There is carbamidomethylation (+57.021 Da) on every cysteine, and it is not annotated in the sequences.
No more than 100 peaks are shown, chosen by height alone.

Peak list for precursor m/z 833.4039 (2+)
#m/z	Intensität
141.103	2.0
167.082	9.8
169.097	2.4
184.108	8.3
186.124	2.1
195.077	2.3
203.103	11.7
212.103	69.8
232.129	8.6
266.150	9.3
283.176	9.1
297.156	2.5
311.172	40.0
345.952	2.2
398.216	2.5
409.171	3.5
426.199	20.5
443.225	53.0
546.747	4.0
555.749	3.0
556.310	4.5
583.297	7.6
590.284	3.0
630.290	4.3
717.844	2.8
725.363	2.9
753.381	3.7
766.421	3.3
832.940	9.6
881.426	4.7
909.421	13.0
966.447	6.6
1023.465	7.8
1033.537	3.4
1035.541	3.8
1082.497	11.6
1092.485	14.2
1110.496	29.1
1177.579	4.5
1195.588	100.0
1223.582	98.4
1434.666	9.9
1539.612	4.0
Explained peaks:
| m/z | ion |
|---|---|
| 184.108 | internal PN-CO |
| 212.103 | internal PN |
| 232.129 | y2 |
| 311.172 | internal PNV |
| 398.216 | b4 |
| 426.199 | y4-NH3 |
| 443.225 | y4 |
| 546.747 | b11-H2O^2+ |
| 555.749 | b11^2+ |
| 556.310 | y5 |
| 583.297 | b6 |
| 717.844 | b14^2+ |
| 881.426 | a8 |
| 909.421 | b8 |
| 966.447 | b9 |
| 1023.465 | b10 |
| 1082.497 | a11 |
| 1092.485 | b11-H2O |
| 1110.496 | b11 |
| 1195.588 | a12 |
| 1223.582 | b12 |
| 1434.666 | b14 |
Possible peptides: {"GPSRGQYYGGSLPNVN": "99%"}
Formula: C72H108N22O24 | Theoretical neutral mass: 1664.7907 Da | Error: +1.5 ppm | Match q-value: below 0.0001 | Source protein: CREB-regulated transcription coactivator 1 (Crtc1, Q68ED7) | Position in protein: 54-69 | Organism: Mus musculus | Precursor neutral mass: 1664.793 Da | Residues the ladder does not order: G1-R4, G5-Q6, P13-N14, V15-N16

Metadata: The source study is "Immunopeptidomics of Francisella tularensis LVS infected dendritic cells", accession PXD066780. The samples were not digested with a protease. Source instrument: Q Exactive.